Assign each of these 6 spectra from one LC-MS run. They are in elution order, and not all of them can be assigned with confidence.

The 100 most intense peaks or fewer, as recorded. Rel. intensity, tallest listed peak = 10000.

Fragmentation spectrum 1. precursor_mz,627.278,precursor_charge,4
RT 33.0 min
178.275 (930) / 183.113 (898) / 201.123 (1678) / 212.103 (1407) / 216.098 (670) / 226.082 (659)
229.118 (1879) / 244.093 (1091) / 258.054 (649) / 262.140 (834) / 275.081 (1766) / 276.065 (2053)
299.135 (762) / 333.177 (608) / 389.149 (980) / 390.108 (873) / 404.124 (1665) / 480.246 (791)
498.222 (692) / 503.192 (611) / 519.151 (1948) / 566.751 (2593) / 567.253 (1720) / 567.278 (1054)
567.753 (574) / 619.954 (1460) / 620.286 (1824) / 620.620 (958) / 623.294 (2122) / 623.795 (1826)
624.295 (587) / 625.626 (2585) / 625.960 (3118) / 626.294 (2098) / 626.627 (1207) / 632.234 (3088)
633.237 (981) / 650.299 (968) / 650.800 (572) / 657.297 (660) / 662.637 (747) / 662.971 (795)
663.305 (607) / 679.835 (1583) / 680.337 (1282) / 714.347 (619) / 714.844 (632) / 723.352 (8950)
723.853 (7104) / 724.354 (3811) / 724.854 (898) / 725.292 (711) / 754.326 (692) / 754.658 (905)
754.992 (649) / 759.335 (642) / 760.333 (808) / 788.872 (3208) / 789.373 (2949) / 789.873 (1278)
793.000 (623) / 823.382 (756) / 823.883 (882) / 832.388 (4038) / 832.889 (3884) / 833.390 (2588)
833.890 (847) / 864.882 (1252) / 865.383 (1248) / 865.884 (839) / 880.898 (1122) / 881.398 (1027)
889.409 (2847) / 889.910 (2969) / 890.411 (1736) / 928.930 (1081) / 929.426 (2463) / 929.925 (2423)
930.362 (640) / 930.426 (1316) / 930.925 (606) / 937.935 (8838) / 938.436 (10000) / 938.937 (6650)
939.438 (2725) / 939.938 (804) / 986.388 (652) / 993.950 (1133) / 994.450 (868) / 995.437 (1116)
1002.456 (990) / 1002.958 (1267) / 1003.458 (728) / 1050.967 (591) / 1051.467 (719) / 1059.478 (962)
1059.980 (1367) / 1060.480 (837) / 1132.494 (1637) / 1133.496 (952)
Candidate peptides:
1. IDC[+57.0215]NEPNSMS[-18.0106]LIH[+15.9949]NRC[+57.0215]SFADK (prob. 0.90)
PTMs: carbamidomethylation on C3, dehydration on S10, oxidation on H13 and carbamidomethylation on C16 | Precursor neutral mass: 2505.083 Da
Assignments: internal S[-18.0106]L at 183.113; a_2+ at 201.123; internal PN at 212.103; internal NE-CO at 216.098; internal NE-H2O at 226.082; b_2+ at 229.118; internal NE at 244.093; y_2+ at 262.140; internal C[+57.0215]N at 275.081; internal DC[+57.0215] at 276.065; internal PNS at 299.135; y_3+ at 333.177; b_3+ at 389.149; internal DC[+57.0215]N at 390.108; internal C[+57.0215]NE at 404.124; y_4+ at 480.246; b_4+ at 503.192; internal DC[+57.0215]NE at 519.151; y_9-H2O++ at 566.751; y_9-H2O++ isotope at 567.253; y_5+ at 567.278; y_9-H2O++ 2nd isotope at 567.753; y_10-H2O++ at 623.294; y_10-H2O++ isotope at 623.795; y_10-H2O++ 2nd isotope at 624.295; y_16+++ at 625.626; y_16+++ isotope at 625.960; y_16+++ 2nd isotope at 626.294; y_16+++ 3rd isotope at 626.627; b_5+ at 632.234; b_5+ isotope at 633.237; y_11-H2O++ at 679.835; y_11-H2O++ isotope at 680.337; y_12-H2O++ at 714.347; y_12-NH3++ at 714.844; y_12++ at 723.352; y_12++ isotope at 723.853; y_12++ 2nd isotope at 724.354; y_12++ 3rd isotope at 724.854; y_13++ at 788.872; y_13++ isotope at 789.373; y_13++ 2nd isotope at 789.873; y_14-H2O++ at 823.382; y_14-H2O++ isotope at 823.883; y_14++ at 832.388; y_14++ isotope at 832.889; y_14++ 2nd isotope at 833.390; y_14++ 3rd isotope at 833.890; y_15-NH3++ at 880.898; y_15-NH3++ isotope at 881.398; y_15++ at 889.409; y_15++ isotope at 889.910; y_15++ 2nd isotope at 890.411; y_16-H2O++ at 928.930; y_16-NH3++ at 929.426; y_16-NH3++ isotope at 929.925; b_8+ at 930.362; y_16-NH3++ 2nd isotope at 930.426; y_16-NH3++ 3rd isotope at 930.925; y_16++ at 937.935; y_16++ isotope at 938.436; y_16++ 2nd isotope at 938.937; y_16++ 3rd isotope at 939.438; y_17-NH3++ at 993.950; y_17-NH3++ isotope at 994.450; y_17++ at 1002.456; y_17++ isotope at 1002.958; y_17++ 2nd isotope at 1003.458; y_18-NH3++ at 1050.967; y_18-NH3++ isotope at 1051.467; y_18++ at 1059.478; y_18++ isotope at 1059.980; y_18++ 2nd isotope at 1060.480; y_9-H2O+ at 1132.494; y_9-H2O+ isotope at 1133.496

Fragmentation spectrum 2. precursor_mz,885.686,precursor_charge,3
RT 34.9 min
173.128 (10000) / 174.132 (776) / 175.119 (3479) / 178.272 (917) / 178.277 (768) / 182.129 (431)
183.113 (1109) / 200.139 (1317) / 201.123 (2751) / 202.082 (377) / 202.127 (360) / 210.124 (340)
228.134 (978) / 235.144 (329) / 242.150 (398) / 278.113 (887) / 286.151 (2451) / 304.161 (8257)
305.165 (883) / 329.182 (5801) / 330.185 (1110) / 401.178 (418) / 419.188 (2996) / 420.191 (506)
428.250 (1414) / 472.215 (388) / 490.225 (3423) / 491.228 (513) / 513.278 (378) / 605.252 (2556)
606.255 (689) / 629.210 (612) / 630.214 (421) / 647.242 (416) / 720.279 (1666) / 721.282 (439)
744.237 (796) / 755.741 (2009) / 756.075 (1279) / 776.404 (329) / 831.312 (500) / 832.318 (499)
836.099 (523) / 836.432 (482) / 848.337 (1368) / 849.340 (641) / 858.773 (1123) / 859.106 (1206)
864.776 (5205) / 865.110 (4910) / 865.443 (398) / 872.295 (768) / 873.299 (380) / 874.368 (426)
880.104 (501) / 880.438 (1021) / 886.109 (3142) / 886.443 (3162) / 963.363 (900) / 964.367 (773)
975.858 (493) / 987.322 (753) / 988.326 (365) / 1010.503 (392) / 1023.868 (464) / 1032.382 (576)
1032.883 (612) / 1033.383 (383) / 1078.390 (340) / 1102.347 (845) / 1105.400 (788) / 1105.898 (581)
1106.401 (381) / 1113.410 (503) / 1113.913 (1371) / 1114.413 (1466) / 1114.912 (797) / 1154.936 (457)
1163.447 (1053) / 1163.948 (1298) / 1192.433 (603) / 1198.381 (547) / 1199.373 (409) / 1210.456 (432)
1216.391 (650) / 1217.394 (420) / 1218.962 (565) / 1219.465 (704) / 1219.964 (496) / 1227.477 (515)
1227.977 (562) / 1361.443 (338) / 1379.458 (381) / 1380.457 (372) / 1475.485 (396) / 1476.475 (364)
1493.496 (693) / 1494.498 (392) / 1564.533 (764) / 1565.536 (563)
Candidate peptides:
1. SIQVYNSNNAANYNDDQDDADER and an aluminium ion in place of three protons (+23.958 Da), position not fixed by the fragments (prob. 0.90)
Precursor neutral mass: 2654.036 Da
Assignments: a_2+ at 173.128; a_2+ isotope at 174.132; y_1+ at 175.119; b_2-H2O+ at 183.113; internal QV-CO at 200.139; b_2+ at 201.123; internal NS at 202.082; b_2+ isotope at 202.127; internal QV at 228.134; internal IQ at 242.150; internal YN at 278.113; y_2-H2O+ at 286.151; y_2+ at 304.161; y_2+ isotope at 305.165; b_3+ at 329.182; b_3+ isotope at 330.185; y_3-H2O+ at 401.178; y_3+ at 419.188; y_3+ isotope at 420.191; b_4+ at 428.250; y_4-H2O+ at 472.215; y_4+ at 490.225; y_4+ isotope at 491.228; y_5+ at 605.252; y_5+ isotope at 606.255; y_6+ at 720.279; y_6+ isotope at 721.282; y_7-NH3+ at 831.312; y_7-NH3+ isotope at 832.318; y_7+ at 848.337; y_7+ isotope at 849.340; y_8+ at 963.363; y_8+ isotope at 964.367; y_17++ at 975.858; y_18-H2O++ at 1023.868; y_9+ at 1102.347; y_19-H2O++ at 1105.400; y_19-H2O++ isotope at 1105.898; y_19-H2O++ 2nd isotope at 1106.401; y_20-H2O++ at 1154.936; y_10-H2O+ at 1198.381; y_10+ at 1216.391; y_10+ isotope at 1217.394; y_21-H2O++ at 1218.962; y_21-H2O++ isotope at 1219.465; y_21-H2O++ 2nd isotope at 1219.964; y_11-H2O+ at 1361.443; y_11+ at 1379.458; y_11+ isotope at 1380.457; y_12-H2O+ at 1475.485; y_12-H2O+ isotope at 1476.475; y_12+ at 1493.496; y_12+ isotope at 1494.498; y_13+ at 1564.533; y_13+ isotope at 1565.536

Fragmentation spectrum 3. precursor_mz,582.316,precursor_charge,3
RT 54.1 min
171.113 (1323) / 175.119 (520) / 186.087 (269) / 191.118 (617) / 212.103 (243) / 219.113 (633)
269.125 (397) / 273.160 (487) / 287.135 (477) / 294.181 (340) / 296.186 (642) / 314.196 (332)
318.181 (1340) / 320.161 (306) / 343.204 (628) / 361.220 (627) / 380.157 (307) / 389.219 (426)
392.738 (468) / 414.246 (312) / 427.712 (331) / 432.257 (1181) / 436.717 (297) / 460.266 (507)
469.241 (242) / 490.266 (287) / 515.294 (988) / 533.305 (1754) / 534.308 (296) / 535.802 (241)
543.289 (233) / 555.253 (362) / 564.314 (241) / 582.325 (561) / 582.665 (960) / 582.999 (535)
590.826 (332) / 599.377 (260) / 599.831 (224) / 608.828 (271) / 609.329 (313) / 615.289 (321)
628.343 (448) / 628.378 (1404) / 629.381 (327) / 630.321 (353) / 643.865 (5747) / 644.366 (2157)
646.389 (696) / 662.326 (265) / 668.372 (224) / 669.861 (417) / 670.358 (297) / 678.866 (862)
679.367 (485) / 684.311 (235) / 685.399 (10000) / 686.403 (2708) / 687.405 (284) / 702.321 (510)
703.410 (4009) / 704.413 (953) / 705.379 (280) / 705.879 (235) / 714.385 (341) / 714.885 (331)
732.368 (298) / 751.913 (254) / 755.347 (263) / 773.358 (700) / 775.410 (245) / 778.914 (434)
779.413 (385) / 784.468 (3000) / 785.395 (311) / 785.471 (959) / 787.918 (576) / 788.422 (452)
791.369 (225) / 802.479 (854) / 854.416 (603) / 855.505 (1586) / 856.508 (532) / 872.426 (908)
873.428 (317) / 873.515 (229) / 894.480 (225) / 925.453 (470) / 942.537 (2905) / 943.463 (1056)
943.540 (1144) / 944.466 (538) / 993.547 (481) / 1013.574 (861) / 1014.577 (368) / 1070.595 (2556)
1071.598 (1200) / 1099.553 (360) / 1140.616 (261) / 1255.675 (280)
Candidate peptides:
1. AVFATGQGAS[-18.0106]AVGLTASVR (prob. 0.70)
2. AVFATGQGASAVGLT[-18.0106]ASVR (prob. 0.10)
Localization is not certain.
Precursor neutral mass: 1743.926 Da
Assignments for the first candidate: b_2+ at 171.113; y_1+ at 175.119; internal GQ at 186.087; internal FA-CO at 191.118; internal AS[-18.0106]A at 212.103; internal FA at 219.113; internal GAS[-18.0106]A at 269.125; internal TGQ at 287.135; b_3+ at 318.181; internal FAT at 320.161; y_3+ at 361.220; b_4+ at 389.219; y_8-H2O++ at 392.738; y_4-H2O+ at 414.246; y_4+ at 432.257; b_5+ at 490.266; y_5-H2O+ at 515.294; y_5+ at 533.305; y_5+ isotope at 534.308; y_12++ at 535.802; y_13-H2O++ at 590.826; y_13++ at 599.831; y_14++ at 628.343; y_6-H2O+ at 628.378; y_6-H2O+ isotope at 629.381; y_6+ at 646.389; y_15-H2O++ at 669.861; y_15-H2O++ isotope at 670.358; y_15++ at 678.866; y_15++ isotope at 679.367; y_7-H2O+ at 685.399; y_7-H2O+ isotope at 686.403; y_7-H2O+ 2nd isotope at 687.405; y_7+ at 703.410; y_7+ isotope at 704.413; y_16-H2O++ at 705.379; y_16-H2O++ isotope at 705.879; y_16++ at 714.385; y_16++ isotope at 714.885; b_8+ at 732.368; y_17-H2O++ at 778.914; y_17-H2O++ isotope at 779.413; y_8-H2O+ at 784.468; b_9-H2O+ at 785.395; y_8-H2O+ isotope at 785.471; y_17++ at 787.918; y_17++ isotope at 788.422; y_8+ at 802.479; b_10-H2O+ at 854.416; y_9-H2O+ at 855.505; y_9-H2O+ isotope at 856.508; b_10+ at 872.426; b_10+ isotope at 873.428; y_9+ at 873.515; b_11-H2O+ at 925.453; y_10+ at 942.537; b_11+ at 943.463; y_10+ isotope at 943.540; b_11+ isotope at 944.466; y_11+ at 1013.574; y_11+ isotope at 1014.577; y_12+ at 1070.595; y_12+ isotope at 1071.598; b_13+ at 1099.553; y_14+ at 1255.675

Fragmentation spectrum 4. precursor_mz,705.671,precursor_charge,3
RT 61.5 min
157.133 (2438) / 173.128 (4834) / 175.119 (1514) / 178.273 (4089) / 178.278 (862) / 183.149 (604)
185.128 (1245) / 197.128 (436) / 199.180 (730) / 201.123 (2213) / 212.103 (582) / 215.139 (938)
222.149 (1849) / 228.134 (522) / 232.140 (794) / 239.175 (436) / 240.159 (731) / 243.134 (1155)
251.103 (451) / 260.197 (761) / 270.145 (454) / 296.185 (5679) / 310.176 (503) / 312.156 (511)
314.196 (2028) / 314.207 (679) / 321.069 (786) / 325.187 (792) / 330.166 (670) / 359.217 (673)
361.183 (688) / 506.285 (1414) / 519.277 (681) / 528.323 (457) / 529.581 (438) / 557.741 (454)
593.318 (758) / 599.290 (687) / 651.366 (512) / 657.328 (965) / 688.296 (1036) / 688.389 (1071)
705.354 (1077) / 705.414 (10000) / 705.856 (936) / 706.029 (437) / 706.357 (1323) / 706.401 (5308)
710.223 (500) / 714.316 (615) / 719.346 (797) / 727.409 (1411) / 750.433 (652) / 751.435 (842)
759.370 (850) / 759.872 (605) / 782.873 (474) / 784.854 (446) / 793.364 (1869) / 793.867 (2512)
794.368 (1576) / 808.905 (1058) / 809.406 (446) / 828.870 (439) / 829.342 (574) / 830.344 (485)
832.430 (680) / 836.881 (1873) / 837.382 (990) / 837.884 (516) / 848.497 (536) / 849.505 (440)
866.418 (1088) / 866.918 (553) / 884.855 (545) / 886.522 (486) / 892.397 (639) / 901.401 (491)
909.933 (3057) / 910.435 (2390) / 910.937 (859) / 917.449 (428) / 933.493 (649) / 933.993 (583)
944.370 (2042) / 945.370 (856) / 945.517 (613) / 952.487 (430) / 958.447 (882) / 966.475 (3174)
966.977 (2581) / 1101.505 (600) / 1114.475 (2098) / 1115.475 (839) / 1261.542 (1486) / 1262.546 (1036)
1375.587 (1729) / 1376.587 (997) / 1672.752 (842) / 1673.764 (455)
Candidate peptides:
1. SIIESPLNFK[+42.0106]DDDTHEGR (prob. 0.99)
PTMs: acetylation on K10 | Precursor neutral mass: 2113.991 Da
Assignments: a_2+ at 173.128; y_1+ at 175.119; b_2+ at 201.123; y_2+ at 232.140; internal IES-H2O at 312.156; b_3+ at 314.207; internal PLN at 325.187; internal IES at 330.166; y_3+ at 361.183; y_9++ at 557.741; y_5+ at 599.290; y_11++ at 688.296; y_6+ at 714.316; y_13-NH3++ at 784.854; y_13++ at 793.364; y_13++ isotope at 793.867; y_13++ 2nd isotope at 794.368; y_7+ at 829.342; y_7+ isotope at 830.344; y_14++ at 836.881; y_14++ isotope at 837.382; y_14++ 2nd isotope at 837.884; y_15-H2O++ at 892.397; y_15++ at 901.401; y_8+ at 944.370; y_8+ isotope at 945.370; y_9+ at 1114.475; y_9+ isotope at 1115.475; y_10+ at 1261.542; y_10+ isotope at 1262.546; y_11+ at 1375.587; y_11+ isotope at 1376.587; y_14+ at 1672.752; y_14+ isotope at 1673.764

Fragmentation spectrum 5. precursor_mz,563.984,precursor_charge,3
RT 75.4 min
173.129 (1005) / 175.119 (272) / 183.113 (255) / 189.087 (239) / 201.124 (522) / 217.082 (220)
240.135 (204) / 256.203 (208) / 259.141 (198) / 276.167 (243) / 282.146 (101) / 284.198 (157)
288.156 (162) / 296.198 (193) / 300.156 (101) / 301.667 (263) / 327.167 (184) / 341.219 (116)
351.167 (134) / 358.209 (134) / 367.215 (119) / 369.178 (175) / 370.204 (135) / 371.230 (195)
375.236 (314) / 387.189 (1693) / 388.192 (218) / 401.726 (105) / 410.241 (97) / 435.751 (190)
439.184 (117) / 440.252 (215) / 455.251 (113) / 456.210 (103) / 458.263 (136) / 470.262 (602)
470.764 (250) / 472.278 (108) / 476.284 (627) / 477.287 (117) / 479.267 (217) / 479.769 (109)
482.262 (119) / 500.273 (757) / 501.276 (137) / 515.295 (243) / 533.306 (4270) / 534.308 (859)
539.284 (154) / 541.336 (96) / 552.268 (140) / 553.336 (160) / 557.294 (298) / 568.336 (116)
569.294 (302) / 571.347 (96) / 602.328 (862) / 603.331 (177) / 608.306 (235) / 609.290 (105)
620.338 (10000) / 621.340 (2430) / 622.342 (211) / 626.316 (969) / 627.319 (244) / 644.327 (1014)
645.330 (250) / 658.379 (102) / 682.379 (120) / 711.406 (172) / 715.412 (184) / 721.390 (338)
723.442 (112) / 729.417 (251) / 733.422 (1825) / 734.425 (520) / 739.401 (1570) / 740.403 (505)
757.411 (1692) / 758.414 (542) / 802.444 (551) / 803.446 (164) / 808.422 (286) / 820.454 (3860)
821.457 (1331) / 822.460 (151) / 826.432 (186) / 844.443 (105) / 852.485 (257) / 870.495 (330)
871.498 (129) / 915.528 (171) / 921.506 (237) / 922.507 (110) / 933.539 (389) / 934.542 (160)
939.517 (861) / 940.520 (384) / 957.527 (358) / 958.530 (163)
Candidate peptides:
1. SEK[+42.0106]IGSLLSISGTVTR (prob. 0.85)
PTMs: acetylation on K3 | Precursor neutral mass: 1688.930 Da
Assignments: internal SL-CO at 173.129; y_1+ at 175.119; internal SL-H2O at 183.113; a_2+ at 189.087; internal SL at 201.124; b_2+ at 217.082; internal K[+42.0106]I-CO at 256.203; y_2-NH3+ at 259.141; y_2+ at 276.167; internal EK[+42.0106]-H2O at 282.146; internal K[+42.0106]I at 284.198; internal SIS at 288.156; internal EK[+42.0106] at 300.156; y_6-H2O++ at 301.667; internal K[+42.0106]IG at 341.219; y_3-NH3+ at 358.209; y_7++ at 367.215; b_3-H2O+ at 369.178; b_7-H2O++ at 370.204; internal IGSL at 371.230; y_3+ at 375.236; b_3+ at 387.189; b_3+ isotope at 388.192; y_8-H2O++ at 401.726; b_8++ at 435.751; y_9-H2O++ at 458.263; b_9-H2O++ at 470.262; b_9-H2O++ isotope at 470.764; a_4+ at 472.278; y_4+ at 476.284; y_4+ isotope at 477.287; b_9++ at 479.267; b_9++ isotope at 479.769; b_4-H2O+ at 482.262; b_4+ at 500.273; b_4+ isotope at 501.276; y_5-H2O+ at 515.295; y_5+ at 533.306; y_5+ isotope at 534.308; b_5-H2O+ at 539.284; b_5+ at 557.294; y_6-H2O+ at 602.328; y_6-H2O+ isotope at 603.331; y_6+ at 620.338; y_6+ isotope at 621.340; y_6+ 2nd isotope at 622.342; b_6-H2O+ at 626.316; b_6-H2O+ isotope at 627.319; b_6+ at 644.327; b_6+ isotope at 645.330; y_7-H2O+ at 715.412; a_7+ at 729.417; y_7+ at 733.422; y_7+ isotope at 734.425; b_7-H2O+ at 739.401; b_7-H2O+ isotope at 740.403; b_7+ at 757.411; b_7+ isotope at 758.414; y_8-H2O+ at 802.444; y_8-H2O+ isotope at 803.446; y_8+ at 820.454; y_8+ isotope at 821.457; y_8+ 2nd isotope at 822.460; b_8-H2O+ at 852.485; b_8+ at 870.495; b_8+ isotope at 871.498; y_9-H2O+ at 915.528; y_9+ at 933.539; y_9+ isotope at 934.542; b_9-H2O+ at 939.517; b_9-H2O+ isotope at 940.520; b_9+ at 957.527; b_9+ isotope at 958.530

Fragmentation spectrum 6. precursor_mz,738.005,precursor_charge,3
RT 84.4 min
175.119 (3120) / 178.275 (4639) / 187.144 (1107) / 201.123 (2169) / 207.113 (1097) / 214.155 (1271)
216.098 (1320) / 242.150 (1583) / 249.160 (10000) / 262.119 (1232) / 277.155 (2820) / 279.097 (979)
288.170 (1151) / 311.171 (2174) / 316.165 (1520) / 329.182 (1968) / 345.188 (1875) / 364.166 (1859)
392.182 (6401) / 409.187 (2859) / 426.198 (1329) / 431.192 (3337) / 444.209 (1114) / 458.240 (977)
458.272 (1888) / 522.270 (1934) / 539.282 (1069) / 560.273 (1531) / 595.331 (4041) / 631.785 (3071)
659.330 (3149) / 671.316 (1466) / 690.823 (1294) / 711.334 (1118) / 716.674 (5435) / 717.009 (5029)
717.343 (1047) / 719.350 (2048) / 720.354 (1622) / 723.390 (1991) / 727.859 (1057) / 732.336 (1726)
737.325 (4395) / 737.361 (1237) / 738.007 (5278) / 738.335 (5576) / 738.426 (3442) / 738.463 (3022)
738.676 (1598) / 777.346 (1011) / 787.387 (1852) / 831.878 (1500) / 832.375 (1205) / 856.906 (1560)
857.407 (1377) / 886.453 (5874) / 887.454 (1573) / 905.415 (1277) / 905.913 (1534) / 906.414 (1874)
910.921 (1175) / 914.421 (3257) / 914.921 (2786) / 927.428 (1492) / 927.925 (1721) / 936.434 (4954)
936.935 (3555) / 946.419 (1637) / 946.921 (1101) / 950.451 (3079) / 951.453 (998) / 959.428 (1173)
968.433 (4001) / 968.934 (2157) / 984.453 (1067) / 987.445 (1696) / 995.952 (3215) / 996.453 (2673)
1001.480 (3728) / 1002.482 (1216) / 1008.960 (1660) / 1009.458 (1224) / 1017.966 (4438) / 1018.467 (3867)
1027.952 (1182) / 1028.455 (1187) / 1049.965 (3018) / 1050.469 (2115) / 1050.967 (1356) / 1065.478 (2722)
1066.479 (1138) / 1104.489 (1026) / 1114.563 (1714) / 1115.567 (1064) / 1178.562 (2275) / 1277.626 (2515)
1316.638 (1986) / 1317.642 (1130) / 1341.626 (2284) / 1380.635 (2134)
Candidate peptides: unassigned
Precursor neutral mass: 2210.993 Da

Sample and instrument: This one is from Saccharomyces cerevisiae. The protease used was trypsin. Spectra were acquired on Orbitrap Fusion Lumos.